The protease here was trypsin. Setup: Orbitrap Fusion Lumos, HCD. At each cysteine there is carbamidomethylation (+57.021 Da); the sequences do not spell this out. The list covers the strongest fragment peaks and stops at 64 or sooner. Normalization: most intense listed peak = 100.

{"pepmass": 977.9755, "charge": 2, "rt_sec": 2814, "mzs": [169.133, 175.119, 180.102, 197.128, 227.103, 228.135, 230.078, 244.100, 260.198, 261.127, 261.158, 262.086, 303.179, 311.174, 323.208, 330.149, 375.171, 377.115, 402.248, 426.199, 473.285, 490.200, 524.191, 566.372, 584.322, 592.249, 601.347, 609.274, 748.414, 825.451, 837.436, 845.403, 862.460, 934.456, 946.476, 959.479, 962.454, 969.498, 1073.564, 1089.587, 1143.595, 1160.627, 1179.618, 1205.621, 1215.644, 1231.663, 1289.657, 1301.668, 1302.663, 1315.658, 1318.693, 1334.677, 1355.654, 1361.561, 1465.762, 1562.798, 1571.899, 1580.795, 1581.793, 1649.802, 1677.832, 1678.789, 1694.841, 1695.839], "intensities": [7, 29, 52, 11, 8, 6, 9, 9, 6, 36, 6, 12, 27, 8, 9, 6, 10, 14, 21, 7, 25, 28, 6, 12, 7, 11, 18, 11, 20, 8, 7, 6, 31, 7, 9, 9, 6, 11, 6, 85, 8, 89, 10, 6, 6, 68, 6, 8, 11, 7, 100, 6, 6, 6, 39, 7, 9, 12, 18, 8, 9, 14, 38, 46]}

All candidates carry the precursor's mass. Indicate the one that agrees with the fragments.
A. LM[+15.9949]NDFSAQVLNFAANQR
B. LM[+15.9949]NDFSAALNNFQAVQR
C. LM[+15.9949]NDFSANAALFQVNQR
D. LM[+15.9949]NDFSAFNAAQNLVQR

Result: B, LM[+15.9949]NDFSAALNNFQAVQR. Ion types: b and y; matched: 11 for A, 17 for B, 11 for C and 12 for D.

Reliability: very high, 99%
Fragment annotation:
1318.693: y12
1160.627: y10
1089.587: y9
1231.663: y11
1695.839: y15 iso1
1465.762: y13
1694.841: y15
261.127: b2
862.460: y7
175.119: y1
490.200: b4
303.179: y2
473.285: y4
402.248: y3
748.414: y6
1581.793: y14 iso1
601.347: y5
377.115: internal M[+15.9949]ND
262.086: internal M[+15.9949]N
1580.795: y14
1302.663: y12-NH3 iso1
197.128: b2-CH4SO
375.171: b3
959.479: y8-NH3
230.078: internal ND
311.174: b3-CH4SO
1301.668: y12-NH3
1143.595: y10-NH3
426.199: b4-CH4SO
584.322: y5-NH3
228.135: internal LN